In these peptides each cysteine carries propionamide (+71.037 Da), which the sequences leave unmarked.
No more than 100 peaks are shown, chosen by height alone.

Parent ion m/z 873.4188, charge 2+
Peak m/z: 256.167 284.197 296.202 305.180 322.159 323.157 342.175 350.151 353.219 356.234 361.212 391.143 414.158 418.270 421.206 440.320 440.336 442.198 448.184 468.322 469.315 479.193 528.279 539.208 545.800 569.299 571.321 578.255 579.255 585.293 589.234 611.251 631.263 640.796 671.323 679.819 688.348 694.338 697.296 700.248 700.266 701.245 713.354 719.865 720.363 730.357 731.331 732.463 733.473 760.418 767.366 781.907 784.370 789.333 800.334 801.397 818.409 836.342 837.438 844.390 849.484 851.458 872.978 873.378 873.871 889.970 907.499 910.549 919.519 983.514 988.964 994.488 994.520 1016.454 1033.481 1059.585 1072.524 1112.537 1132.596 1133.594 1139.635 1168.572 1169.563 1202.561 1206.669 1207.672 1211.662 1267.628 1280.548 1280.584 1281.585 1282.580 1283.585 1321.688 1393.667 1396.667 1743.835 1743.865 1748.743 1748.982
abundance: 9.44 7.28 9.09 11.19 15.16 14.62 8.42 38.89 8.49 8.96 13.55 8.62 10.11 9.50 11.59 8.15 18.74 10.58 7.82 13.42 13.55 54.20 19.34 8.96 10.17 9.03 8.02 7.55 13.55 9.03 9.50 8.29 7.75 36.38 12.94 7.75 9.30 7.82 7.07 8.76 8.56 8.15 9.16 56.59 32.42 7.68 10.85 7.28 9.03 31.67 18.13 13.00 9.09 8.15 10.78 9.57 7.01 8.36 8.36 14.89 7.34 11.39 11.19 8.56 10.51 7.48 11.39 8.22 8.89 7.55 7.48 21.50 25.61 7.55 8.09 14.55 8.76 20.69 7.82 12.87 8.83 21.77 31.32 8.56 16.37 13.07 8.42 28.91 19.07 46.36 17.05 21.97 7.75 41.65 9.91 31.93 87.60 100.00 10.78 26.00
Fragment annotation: 305.180 (y3), 322.159 (a2), 350.151 (b2), 418.270 (y4), 479.193 (b3), 578.255 (b4), 760.418 (y7), 907.499 (y8), 994.520 (y9), 1168.572 (y10), 1267.628 (y11), 1396.667 (y12)
Call: YWEVCSFNEVLASK
Reliability: 0.99
Mods: only the fixed ones; Precursor mass error: +5.7 ppm; Intensity explained: 18%; Cleavages seen: 8 of 13; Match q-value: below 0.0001; Protein: Inactive phospholipase C-like protein 2 (PLCL2, Q9UPR0); Position in protein: 642-655; Organism: Homo sapiens; Precursor neutral mass: 1744.823 Da

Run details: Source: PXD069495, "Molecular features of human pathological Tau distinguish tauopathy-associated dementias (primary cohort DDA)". The sample comes from Homo sapiens. Experimental condition: material: cerebral cortex; clinical group: chronic traumatic encephalopathy; extract: sarkosyl-insoluble fraction. Proteolysis: trypsin. Analysis was carried out on timsTOF Pro.